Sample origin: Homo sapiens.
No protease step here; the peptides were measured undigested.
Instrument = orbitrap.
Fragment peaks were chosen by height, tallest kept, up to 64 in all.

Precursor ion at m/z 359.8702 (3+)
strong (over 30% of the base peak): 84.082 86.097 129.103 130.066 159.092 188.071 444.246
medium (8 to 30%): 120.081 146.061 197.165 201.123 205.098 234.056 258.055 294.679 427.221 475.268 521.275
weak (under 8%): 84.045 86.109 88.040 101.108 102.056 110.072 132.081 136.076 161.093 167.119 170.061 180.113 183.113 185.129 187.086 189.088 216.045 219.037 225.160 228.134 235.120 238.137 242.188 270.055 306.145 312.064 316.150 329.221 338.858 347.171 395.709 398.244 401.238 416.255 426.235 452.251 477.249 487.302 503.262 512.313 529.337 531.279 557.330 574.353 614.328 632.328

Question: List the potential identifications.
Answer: KLSDIKSTW (confidence 99%)

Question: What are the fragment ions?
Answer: 84.082 imm. K-NH3; 86.097 imm. L/I; 88.040 imm. D; 101.108 a1; 159.092 imm. W; 187.086 y1-H2O; 205.098 y1; 225.160 b2-NH3; 242.188 b2; 306.145 y2; 316.150 internal LSD; 329.221 b3; 416.255 a4; 426.235 b4-H2O; 427.221 b4-NH3; 444.246 b4; 503.262 y4-H2O; 521.275 y4; 529.337 a5; 557.330 b5

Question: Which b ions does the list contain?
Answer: b2, b3, b4 and b5.